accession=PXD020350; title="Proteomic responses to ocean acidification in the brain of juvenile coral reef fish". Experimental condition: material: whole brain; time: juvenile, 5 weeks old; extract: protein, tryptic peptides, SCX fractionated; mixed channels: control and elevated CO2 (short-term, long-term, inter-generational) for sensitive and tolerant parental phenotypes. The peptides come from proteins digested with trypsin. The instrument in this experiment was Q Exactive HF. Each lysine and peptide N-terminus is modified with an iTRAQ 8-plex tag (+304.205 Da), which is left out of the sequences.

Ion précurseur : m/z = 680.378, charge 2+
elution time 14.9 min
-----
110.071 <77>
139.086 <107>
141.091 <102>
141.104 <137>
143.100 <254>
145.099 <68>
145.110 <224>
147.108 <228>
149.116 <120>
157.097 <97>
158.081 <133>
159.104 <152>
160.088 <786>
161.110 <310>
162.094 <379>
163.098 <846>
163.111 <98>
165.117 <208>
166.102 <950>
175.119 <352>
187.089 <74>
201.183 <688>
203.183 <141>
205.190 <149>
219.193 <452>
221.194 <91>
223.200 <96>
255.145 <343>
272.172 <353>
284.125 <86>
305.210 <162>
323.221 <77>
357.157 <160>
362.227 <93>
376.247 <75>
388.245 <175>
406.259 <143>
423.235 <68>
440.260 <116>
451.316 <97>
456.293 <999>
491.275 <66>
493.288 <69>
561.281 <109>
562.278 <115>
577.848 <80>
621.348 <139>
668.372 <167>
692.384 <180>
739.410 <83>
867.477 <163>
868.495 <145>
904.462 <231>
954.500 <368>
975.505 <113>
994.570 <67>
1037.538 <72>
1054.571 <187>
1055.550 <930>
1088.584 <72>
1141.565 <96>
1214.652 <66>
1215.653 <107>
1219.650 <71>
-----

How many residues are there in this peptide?
11 amino acid residues.

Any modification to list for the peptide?
Negative.

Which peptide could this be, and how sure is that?
TSGAAPDAIPR (prob. 0.99)

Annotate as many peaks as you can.
175.119: y1 +R
272.172: y2 +P
456.293: y4 +AI
668.372: y6 +PD
739.410: y7 +A
867.477: y9 +GA
954.500: y10 +S
406.259: b1 +T
493.288: b2 +S
621.348: b4 +GA
692.384: b5 +A
904.462: b7 +PD
975.505: b8 +A
1088.584: b9 +I
255.145: y2-NH3
284.125: int APD
305.210: intact tag

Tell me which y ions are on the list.
y1, y2, y4, y6, y7, y9 and y10.